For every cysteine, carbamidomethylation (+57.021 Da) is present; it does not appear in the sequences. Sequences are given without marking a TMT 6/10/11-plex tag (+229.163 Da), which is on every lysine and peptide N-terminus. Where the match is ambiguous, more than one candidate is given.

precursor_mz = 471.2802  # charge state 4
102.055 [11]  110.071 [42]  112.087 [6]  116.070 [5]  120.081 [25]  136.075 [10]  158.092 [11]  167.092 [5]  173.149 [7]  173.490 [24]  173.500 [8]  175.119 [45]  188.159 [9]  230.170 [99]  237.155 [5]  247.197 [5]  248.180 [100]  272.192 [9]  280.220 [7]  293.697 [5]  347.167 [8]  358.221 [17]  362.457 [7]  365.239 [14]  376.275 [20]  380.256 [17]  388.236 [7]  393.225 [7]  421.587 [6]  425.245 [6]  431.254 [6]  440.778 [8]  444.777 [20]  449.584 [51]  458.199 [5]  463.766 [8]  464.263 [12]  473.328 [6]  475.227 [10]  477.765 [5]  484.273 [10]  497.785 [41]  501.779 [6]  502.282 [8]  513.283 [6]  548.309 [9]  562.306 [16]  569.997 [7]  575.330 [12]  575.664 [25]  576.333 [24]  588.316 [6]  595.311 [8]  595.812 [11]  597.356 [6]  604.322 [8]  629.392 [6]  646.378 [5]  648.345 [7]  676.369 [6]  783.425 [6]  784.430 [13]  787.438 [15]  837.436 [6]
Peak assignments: {"y1 +R": 175.119, "y4(2+) +INK": 380.256, "y5(2+) +E": 444.777, "y8(2+) +YED": 648.345, "b4(2+)": 497.785, "b5(2+) +E": 562.306, "b8(3+) +INK": 569.997, "y1-NH3": 158.092, "y3-NH3": 629.392, "immonium E": 102.055, "immonium R-NH3": 112.087, "immonium Y": 136.075, "intact tag": 230.170}
Match: KYEDEINKR, probability 99%
Modified residues: only the fixed ones | Chemical formula: C75[13C]12H143N18[15N]3O24 | Share of listed intensity explained: 32% | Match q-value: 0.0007 | Measured neutral mass: 1881.092 Da | Order not fixed by the main ion series: Y2-D4, I6-K8

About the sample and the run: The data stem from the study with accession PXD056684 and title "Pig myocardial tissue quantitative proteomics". The sample under study is from Sus scrofa domesticus. Recorded for this sample: strain: Large White; material: myocardial tissue. For digestion, trypsin was used. Acquired on Orbitrap Fusion with HCD.